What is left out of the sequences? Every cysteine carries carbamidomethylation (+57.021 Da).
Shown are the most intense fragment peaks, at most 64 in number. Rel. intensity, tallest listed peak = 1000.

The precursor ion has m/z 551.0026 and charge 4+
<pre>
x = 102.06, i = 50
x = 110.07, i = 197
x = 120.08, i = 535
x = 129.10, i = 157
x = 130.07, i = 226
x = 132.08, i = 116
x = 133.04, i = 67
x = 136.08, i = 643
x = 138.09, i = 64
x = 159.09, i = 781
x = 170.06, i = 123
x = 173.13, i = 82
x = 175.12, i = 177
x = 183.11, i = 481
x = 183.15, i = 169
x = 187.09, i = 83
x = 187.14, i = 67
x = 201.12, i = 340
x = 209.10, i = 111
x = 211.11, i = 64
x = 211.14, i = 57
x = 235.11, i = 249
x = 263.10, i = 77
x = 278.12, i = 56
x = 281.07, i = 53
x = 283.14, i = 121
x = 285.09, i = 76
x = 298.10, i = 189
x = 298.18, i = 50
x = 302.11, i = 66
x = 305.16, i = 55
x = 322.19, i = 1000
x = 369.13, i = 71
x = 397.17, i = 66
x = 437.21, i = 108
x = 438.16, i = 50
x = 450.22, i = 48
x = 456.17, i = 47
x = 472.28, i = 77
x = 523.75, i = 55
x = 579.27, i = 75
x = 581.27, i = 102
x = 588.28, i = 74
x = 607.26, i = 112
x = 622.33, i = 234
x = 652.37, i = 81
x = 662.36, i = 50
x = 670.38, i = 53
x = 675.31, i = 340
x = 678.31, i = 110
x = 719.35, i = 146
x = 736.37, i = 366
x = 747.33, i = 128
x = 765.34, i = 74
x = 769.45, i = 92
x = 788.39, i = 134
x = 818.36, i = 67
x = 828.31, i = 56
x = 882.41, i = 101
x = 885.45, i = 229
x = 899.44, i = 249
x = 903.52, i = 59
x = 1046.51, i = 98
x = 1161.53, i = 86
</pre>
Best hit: EVVCHASAWDFYNGKDFR, strong, 90%
Monoisotopic mass: 2199.9796 Da
Precursor error: +0.8 ppm
Cleavages seen: 8 of 17
Neutral mass: 2199.981 Da
Stretches of unproven order: E1-W9, G14-K15
Peak assignments:
<pre>
x = 102.06, i = 50, ion = a(1)
x = 110.07, i = 197, ion = immonium H
x = 120.08, i = 535, ion = immonium F
x = 129.10, i = 157, ion = ?
x = 130.07, i = 226, ion = ?
x = 132.08, i = 116, ion = ?
x = 133.04, i = 67, ion = immonium C(cam)
x = 136.08, i = 643, ion = immonium Y
x = 138.09, i = 64, ion = ?
x = 159.09, i = 781, ion = immonium W
x = 170.06, i = 123, ion = ?
x = 173.13, i = 82, ion = ?
x = 175.12, i = 177, ion = y(1)
x = 183.11, i = 481, ion = ?
x = 183.15, i = 169, ion = ?
x = 187.09, i = 83, ion = ?
x = 187.14, i = 67, ion = ?
x = 201.12, i = 340, ion = a(2)
x = 209.10, i = 111, ion = internal-HA
x = 211.11, i = 64, ion = b(2)-H2O
x = 211.14, i = 57, ion = ?
x = 235.11, i = 249, ion = internal-DF-CO
x = 263.10, i = 77, ion = internal-DF
x = 278.12, i = 56, ion = ?
x = 281.07, i = 53, ion = ?
x = 283.14, i = 121, ion = ?
x = 285.09, i = 76, ion = ?
x = 298.10, i = 189, ion = internal-CH
x = 298.18, i = 50, ion = ?
x = 302.11, i = 66, ion = internal-WD
x = 305.16, i = 55, ion = y(2)-NH3
x = 322.19, i = 1000, ion = y(2)
x = 369.13, i = 71, ion = internal-CHA
x = 397.17, i = 66, ion = internal-VCH
x = 437.21, i = 108, ion = y(3)
x = 438.16, i = 50, ion = ?
x = 450.22, i = 48, ion = y(7)++
x = 456.17, i = 47, ion = internal-CHAS
x = 472.28, i = 77, ion = ?
x = 523.75, i = 55, ion = y(8)++
x = 579.27, i = 75, ion = ?
x = 581.27, i = 102, ion = y(9)++
x = 588.28, i = 74, ion = ?
x = 607.26, i = 112, ion = b(5)-H2O
x = 622.33, i = 234, ion = y(5)
x = 652.37, i = 81, ion = ?
x = 662.36, i = 50, ion = ?
x = 670.38, i = 53, ion = ?
x = 675.31, i = 340, ion = ?
x = 678.31, i = 110, ion = b(6)-H2O
x = 719.35, i = 146, ion = y(6)-NH3
x = 736.37, i = 366, ion = y(6)
x = 747.33, i = 128, ion = ?
x = 765.34, i = 74, ion = b(7)-H2O
x = 769.45, i = 92, ion = ?
x = 788.39, i = 134, ion = ?
x = 818.36, i = 67, ion = ?
x = 828.31, i = 56, ion = ?
x = 882.41, i = 101, ion = y(7)-NH3
x = 885.45, i = 229, ion = ?
x = 899.44, i = 249, ion = y(7)
x = 903.52, i = 59, ion = ?
x = 1046.51, i = 98, ion = y(8)
x = 1161.53, i = 86, ion = y(9)
</pre>

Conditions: Material from Homo sapiens was analysed. Sample conditions: material: ejaculated spermatozoa. The digest was prepared with trypsin. Peptide fragmentation: HCD.